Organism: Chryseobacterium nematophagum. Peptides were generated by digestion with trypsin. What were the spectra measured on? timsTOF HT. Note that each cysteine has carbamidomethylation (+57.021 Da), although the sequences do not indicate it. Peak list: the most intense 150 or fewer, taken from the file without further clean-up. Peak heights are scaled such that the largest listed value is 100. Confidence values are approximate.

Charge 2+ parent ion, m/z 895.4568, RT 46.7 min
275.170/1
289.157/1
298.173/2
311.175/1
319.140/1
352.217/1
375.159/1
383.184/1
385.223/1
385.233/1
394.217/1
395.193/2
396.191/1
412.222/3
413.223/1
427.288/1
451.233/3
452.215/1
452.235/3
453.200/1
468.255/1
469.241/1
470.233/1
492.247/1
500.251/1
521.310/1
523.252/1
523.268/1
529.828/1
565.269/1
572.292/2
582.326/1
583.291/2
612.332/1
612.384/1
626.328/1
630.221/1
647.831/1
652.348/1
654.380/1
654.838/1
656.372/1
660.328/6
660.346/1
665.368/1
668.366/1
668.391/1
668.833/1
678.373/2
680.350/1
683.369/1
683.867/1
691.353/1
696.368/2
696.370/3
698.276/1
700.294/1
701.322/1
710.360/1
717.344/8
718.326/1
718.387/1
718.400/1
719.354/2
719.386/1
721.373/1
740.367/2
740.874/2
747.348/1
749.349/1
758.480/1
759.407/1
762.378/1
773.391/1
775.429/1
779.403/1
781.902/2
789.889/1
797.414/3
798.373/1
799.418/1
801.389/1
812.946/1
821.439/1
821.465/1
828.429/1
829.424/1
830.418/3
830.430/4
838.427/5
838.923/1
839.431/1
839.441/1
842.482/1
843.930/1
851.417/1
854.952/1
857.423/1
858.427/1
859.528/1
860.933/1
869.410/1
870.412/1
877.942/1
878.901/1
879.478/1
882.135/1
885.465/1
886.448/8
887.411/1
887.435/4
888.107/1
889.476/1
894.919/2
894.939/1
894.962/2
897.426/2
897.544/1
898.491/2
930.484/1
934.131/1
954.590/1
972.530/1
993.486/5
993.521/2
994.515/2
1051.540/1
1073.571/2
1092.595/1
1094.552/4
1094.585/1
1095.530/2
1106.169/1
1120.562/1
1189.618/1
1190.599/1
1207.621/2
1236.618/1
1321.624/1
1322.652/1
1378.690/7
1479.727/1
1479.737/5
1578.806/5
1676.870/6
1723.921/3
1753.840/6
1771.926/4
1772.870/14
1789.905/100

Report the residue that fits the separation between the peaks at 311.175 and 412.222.
The residue matching the gap of 101.047 is threonine (T), residue mass 101.048.

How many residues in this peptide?
16 residues.

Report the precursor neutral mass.
Applying (m/z − 1.00728) × 2 yields 1788.899 Da.

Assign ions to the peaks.
289.157 y2
523.268 y4
660.328 y5
717.344 y6
830.430 y7
993.486 y8
1094.552 y9
1207.621 y10
1378.690 y12
1479.737 y13
740.367 y13^2+
1578.806 y14
838.427 y15^2+
311.175 b3
412.222 b4
469.241 b5
583.291 b6
696.368 b7
797.414 b8
1073.571 b10
1189.618 y10-18
1190.599 y10-17
829.424 y15-18^2+
394.217 b4-18
395.193 b4-17
451.233 b5-18
452.215 b5-17
565.269 b6-18
779.403 b8-18
886.448 parent-18^2+
1789.905 parent
492.247 internal NLTY
582.326 internal PVTGNL
413.223 b4 13C
740.874 y13^2+ 13C
838.923 y15^2+ 13C
839.431 y15^2+ 13C2

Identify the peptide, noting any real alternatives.
NPVTGNLTYLGHAYNR (confidence 99%)

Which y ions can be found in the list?
y2, y4, y5, y6, y7, y8, y9, y10, y12, y13, y14 and y15.

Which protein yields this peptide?
Hemin receptor (D1631_13190, A0A3M7TKN5), residues 151 to 166 (other genes whose proteins hold it: 1).

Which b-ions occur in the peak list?
b3, b4, b5, b6, b7, b8 and b10.

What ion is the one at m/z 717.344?
Peak at m/z 717.344, assigned y6: the last 6 residues (GHAYNR), charge 1+.